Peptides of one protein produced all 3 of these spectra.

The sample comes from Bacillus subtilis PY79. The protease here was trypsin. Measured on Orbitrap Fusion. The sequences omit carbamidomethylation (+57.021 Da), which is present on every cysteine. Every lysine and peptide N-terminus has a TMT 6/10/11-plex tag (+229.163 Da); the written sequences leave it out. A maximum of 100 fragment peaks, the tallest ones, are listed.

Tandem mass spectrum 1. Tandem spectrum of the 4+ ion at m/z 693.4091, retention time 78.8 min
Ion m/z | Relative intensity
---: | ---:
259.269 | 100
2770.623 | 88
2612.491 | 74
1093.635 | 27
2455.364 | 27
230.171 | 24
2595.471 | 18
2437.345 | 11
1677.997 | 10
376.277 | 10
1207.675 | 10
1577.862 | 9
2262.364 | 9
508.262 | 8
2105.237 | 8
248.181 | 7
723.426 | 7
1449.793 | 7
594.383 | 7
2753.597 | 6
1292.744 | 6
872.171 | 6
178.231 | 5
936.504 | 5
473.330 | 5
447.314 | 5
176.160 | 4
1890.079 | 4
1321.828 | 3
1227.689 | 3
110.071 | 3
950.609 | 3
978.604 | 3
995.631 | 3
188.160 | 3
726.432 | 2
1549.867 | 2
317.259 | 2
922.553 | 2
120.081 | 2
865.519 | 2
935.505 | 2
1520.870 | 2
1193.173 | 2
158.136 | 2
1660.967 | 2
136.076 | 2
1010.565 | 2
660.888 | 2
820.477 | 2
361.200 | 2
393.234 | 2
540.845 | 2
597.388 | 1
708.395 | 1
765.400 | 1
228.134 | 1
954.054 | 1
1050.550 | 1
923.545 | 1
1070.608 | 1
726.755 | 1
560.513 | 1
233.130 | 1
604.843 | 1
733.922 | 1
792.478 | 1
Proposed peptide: YDKLDNIEQLKEFAK, firm, 99%
Ion assignments: {"F immonium": 120.081, "Y immonium": 136.076, "intact tag": 230.171, "y(1)": 376.277, "b(1)": 393.234, "y(2)": 447.314, "b(2)": 508.262, "y(5)(2+)": 540.845, "y(3)": 594.383, "y(6)(2+)": 597.388, "b(7)(2+)": 660.888, "y(4)": 723.426, "b(3)": 865.519, "a(4)": 950.609, "b(4)": 978.604, "b(5)": 1093.635, "b(6)": 1207.675, "y(7)": 1321.828, "b(8)": 1449.793, "a(9)": 1549.867, "b(9)": 1577.862, "y(10)-17": 1660.967, "y(10)": 1677.997, "parent": 2770.623}

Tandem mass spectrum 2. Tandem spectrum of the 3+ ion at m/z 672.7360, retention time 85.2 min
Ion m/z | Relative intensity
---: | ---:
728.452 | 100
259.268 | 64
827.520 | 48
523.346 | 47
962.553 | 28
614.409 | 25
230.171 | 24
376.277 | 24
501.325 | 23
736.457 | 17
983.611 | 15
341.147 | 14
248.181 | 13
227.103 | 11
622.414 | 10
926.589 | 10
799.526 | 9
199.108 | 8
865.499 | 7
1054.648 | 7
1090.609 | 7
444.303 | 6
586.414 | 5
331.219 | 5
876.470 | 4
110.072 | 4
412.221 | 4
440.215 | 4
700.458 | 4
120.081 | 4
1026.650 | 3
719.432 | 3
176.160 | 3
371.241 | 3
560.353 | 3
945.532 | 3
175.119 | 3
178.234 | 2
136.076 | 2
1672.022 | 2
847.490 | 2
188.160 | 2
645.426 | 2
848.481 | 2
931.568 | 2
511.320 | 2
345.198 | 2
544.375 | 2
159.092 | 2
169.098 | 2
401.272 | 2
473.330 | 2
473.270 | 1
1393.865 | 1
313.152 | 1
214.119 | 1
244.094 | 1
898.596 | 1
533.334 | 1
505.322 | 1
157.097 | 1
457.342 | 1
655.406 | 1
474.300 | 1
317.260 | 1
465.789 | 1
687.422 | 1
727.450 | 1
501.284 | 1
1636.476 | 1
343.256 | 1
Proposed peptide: TLGINVVGAPENVFK, firm, 99%
Ion assignments: {"F immonium": 120.081, "int. VG": 157.097, "int. AP": 169.098, "int. PE-28": 199.108, "int. NV": 214.119, "int. PE": 227.103, "intact tag": 230.171, "int. EN": 244.094, "b(1)": 331.219, "int. PEN": 341.147, "y(1)": 376.277, "int. PENV": 440.215, "b(2)": 444.303, "y(6)-17(2+)": 473.270, "a(3)": 473.330, "b(3)": 501.325, "y(2)": 523.346, "a(4)": 586.414, "b(4)": 614.409, "y(3)": 622.414, "a(5)": 700.458, "y(4)-17": 719.432, "b(5)": 728.452, "y(4)": 736.457, "a(6)": 799.526, "b(6)": 827.520, "y(5)-18": 847.490, "y(5)-17": 848.481, "y(5)": 865.499, "a(7)": 898.596, "b(7)": 926.589, "y(6)-17": 945.532, "y(6)": 962.553, "b(8)": 983.611, "a(9)": 1026.650, "b(9)": 1054.648, "y(8)": 1090.609}

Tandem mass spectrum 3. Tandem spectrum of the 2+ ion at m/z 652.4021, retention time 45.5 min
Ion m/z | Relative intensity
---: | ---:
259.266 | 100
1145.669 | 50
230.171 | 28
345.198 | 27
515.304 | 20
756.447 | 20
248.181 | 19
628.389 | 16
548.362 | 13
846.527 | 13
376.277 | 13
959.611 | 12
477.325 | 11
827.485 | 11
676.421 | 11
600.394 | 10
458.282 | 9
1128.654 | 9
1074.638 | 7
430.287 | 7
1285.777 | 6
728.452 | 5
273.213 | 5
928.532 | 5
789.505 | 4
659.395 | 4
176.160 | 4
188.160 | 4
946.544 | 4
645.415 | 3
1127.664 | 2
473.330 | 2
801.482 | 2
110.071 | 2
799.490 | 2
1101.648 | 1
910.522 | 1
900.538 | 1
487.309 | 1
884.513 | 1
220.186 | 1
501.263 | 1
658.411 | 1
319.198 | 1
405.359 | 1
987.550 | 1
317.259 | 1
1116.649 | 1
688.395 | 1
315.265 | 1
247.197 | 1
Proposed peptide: DLGLQATK, firm, 99%
Ion assignments: {"intact tag": 230.171, "b(1)": 345.198, "y(1)": 376.277, "a(2)": 430.287, "b(2)": 458.282, "y(2)": 477.325, "a(3)": 487.309, "b(3)": 515.304, "y(3)": 548.362, "a(4)": 600.394, "b(4)": 628.389, "y(4)-18": 658.411, "y(4)-17": 659.395, "y(4)": 676.421, "a(5)": 728.452, "b(5)": 756.447, "y(5)": 789.505, "a(6)": 799.490, "b(6)": 827.485, "y(6)": 846.527, "a(7)": 900.538, "b(7)-18": 910.522, "b(7)": 928.532, "y(7)": 959.611}

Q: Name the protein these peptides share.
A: Iron(3+)-hydroxamate-binding protein FhuD (fhuD, P37580).

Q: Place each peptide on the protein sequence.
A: TLGINVVGAPENVFK (74-88), YDKLDNIEQLKEFAK (143-157), DLGLQATK (219-226).

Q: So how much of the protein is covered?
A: 12% (38 of 315 residues).